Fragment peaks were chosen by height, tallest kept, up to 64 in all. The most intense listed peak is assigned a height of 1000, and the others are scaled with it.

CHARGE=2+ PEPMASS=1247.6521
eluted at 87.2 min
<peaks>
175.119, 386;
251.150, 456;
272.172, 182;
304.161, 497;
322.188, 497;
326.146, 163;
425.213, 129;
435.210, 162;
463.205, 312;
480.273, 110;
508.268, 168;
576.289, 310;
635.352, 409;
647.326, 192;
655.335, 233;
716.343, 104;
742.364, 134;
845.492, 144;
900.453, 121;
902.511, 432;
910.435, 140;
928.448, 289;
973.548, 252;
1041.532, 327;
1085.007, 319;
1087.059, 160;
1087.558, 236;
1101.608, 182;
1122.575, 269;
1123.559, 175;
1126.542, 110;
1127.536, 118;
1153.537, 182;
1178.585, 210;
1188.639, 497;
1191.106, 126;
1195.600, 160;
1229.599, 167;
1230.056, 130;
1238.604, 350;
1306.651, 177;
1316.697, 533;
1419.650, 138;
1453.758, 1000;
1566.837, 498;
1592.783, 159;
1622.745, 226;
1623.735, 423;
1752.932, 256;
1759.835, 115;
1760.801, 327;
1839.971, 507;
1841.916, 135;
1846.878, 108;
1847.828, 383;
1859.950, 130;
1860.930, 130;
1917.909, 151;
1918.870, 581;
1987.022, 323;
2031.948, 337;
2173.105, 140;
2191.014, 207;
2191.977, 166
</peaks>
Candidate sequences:
1. LHAWFSWLHQSQAGPLPLSYR (0.99)
PTMs: none
Calculated monoisotopic mass: 2493.2706 Da
Cleavages seen: 17 of 20
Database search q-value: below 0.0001
Source protein: Mannosyl-oligosaccharide glucosidase (MOGS, Q13724)
Order taken from the database: P15-L16, P17-L18, S19-Y20
Annotated peaks: y1 = 175.119, y3 = 425.213, y5 = 635.352, y7 = 845.492, y8 = 902.511, y9 = 973.548, y10 = 1101.608, y11 = 1188.639, y12 = 1316.697, y13 = 1453.758, y14 = 1566.837, y15 = 1752.932, y17 = 1987.022, y18 = 2173.105, y18²⁺ = 1087.059, y19²⁺ = 1122.575, y20²⁺ = 1191.106, b2 = 251.150, b3 = 322.188, b4 = 508.268, b5 = 655.335, b6 = 742.364, b7 = 928.448, b8 = 1041.532, b9 = 1178.585, b10 = 1306.651, b13 = 1592.783, b16 = 1859.950, b7-H2O = 910.435, b16-H2O = 1841.916, a4 = 480.273, a7 = 900.453, y18²⁺ isotope = 1087.558

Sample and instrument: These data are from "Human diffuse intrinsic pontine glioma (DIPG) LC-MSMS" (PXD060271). The sample is from Homo sapiens. Cleavage enzyme: trypsin. The fragmentation method was HCD, and the measurements were made on Q Exactive HF.